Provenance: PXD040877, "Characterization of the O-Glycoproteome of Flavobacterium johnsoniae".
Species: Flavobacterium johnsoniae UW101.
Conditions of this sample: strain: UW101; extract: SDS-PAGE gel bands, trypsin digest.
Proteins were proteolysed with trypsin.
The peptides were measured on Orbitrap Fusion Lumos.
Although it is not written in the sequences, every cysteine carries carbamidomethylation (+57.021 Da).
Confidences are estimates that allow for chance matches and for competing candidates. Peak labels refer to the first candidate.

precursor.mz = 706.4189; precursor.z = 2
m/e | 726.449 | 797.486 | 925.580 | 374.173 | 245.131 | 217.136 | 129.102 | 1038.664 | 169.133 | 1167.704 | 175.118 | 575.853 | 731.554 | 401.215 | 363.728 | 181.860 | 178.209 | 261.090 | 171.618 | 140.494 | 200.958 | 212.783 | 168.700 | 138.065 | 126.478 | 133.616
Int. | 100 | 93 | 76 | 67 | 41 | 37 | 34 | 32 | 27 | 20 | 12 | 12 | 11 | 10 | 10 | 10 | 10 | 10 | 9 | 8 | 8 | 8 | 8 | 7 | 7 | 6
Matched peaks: [(175.118, "y(1)"), (726.449, "y(6)"), (363.728, "y(6)²⁺"), (797.486, "y(7)"), (925.580, "y(8)"), (1038.664, "y(9)"), (1167.704, "y(10)"), (245.131, "b(2)"), (374.173, "b(3)"), (217.136, "a(2)"), (261.090, "internal ME")]
Peptide matches:
- LMEIKAPEVILR | 0.99
PTMs: none
Elemental formula: C64H114N16O17S
Precursor mass error: -2.6 ppm
Intensity explained: 74%
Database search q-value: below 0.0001
Source protein: DNA-directed RNA polymerase subunit beta' (rpoC, A5FIJ4)
Position in protein: 303-314
Precursor neutral mass: 1410.823 Da
Order not fixed by the main ion series: L1-M2, P7-L11